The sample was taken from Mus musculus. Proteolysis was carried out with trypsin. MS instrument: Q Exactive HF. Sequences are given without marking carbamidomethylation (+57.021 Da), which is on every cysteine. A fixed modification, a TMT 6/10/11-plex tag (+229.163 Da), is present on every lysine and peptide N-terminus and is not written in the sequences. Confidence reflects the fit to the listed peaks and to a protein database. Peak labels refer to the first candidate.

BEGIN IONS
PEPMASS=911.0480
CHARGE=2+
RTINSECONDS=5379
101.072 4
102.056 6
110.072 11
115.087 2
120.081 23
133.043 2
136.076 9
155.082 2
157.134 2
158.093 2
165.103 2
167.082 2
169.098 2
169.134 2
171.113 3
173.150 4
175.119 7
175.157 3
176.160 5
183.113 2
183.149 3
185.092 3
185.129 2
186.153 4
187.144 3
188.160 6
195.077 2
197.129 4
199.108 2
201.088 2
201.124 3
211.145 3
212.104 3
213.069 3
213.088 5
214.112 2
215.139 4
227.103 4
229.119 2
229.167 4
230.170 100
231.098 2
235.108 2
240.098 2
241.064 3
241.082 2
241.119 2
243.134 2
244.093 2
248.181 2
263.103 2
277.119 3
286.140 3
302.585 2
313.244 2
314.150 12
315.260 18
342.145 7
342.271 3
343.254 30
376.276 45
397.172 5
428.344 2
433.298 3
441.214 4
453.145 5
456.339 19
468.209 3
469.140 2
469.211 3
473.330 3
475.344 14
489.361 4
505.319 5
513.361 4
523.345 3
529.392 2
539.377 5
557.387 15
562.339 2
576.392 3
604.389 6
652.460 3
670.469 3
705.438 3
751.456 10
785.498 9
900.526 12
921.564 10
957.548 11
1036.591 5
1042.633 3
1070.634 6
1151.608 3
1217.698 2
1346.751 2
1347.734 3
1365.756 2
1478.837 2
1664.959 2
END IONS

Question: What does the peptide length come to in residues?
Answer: 12 residues in total.

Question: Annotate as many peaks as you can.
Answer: {"376.276": "y1 +K", "475.344": "y2 +V", "604.389": "y3 +E", "751.456": "y4 +F", "921.564": "y6 +GI", "1036.591": "y7 +D", "1151.608": "y8 +D", "1365.756": "y10 +TI", "1478.837": "y11 +L", "343.254": "b1 +I", "456.339": "b2 +L", "557.387": "b3 +T", "670.469": "b4 +I", "785.498": "b5 +D", "900.526": "b6 +D", "957.548": "b7 +G", "1070.634": "b8 +I", "1217.698": "b9 +F", "1346.751": "b10 +E", "1347.734": "y10-H2O", "539.377": "b3-H2O", "652.460": "b4-H2O", "315.260": "a1", "428.344": "a2", "529.392": "a3", "1042.633": "a8", "171.113": "internal-GI", "187.144": "internal-LT-CO", "197.129": "internal-LT-H2O", "201.124": "internal-ID-CO", "215.139": "internal-LT", "229.119": "internal-ID", "277.119": "internal-FE", "286.140": "internal-DGI", "102.056": "immonium E", "120.081": "immonium F", "230.170": "tag ion"}

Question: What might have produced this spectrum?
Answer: {"ILTIDDGIFEVK": "99%"}

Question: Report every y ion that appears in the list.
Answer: y1, y2, y3, y4, y6, y7, y8, y10 and y11.

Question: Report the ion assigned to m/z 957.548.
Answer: The m/z 957.548 peak is b7, meaning the first 7 residues (ILTIDDG), charge 1+.

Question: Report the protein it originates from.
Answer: Heat shock 70 kDa protein 1-like (Hspa1l, P16627), residues 211 to 222; the same sequence is also encoded elsewhere (other genes: 7).